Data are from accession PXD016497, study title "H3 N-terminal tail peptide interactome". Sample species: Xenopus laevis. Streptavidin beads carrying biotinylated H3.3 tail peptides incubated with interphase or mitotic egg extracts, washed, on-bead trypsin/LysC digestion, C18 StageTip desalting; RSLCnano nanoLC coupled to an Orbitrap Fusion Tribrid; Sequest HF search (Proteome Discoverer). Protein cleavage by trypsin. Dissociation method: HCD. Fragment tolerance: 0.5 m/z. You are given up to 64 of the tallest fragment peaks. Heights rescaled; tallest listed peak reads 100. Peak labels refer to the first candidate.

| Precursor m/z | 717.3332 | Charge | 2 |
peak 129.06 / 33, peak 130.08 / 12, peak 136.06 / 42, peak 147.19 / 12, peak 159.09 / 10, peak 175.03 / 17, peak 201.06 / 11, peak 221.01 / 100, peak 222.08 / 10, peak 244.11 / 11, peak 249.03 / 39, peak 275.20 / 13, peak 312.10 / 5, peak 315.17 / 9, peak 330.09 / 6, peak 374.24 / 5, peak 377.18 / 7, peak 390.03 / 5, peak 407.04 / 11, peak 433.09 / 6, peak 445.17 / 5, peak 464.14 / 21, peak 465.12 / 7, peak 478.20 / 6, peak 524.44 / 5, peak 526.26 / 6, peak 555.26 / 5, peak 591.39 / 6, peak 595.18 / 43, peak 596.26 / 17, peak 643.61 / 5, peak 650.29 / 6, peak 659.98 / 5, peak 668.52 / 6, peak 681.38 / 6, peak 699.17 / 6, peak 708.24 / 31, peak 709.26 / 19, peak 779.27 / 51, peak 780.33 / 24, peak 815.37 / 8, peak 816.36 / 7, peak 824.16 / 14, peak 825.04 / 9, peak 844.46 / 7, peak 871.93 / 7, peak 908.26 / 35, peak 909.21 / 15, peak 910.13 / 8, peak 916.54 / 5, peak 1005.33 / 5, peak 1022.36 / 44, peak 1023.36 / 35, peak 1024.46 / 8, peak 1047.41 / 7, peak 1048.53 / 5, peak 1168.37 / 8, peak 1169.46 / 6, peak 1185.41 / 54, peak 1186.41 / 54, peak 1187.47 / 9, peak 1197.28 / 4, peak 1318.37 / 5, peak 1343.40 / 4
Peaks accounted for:
  175.03 y1
  377.18 y3
  464.14 y4
  595.18 y5
  779.27 y7
  390.03 y7++
  908.26 y8
  1022.36 y9
  1185.41 y10
  249.03 b2
  526.26 b4
  1005.33 y9-NH3
  1168.37 y10-NH3
  221.01 a2
  136.06 imm Y
  465.12 y4 13C
  596.26 y5 13C
  780.33 y7 13C
  909.21 y8 13C
  1023.36 y9 13C
  1169.46 y10-NH3 13C
ID: TFYNEAIMSAMR, secure, 99%
PTMs: none; Formula: C62H96N16O19S2; Calculated mass: 1432.6479 Da; Share of listed intensity explained: 58%; Precursor neutral mass: 1432.652 Da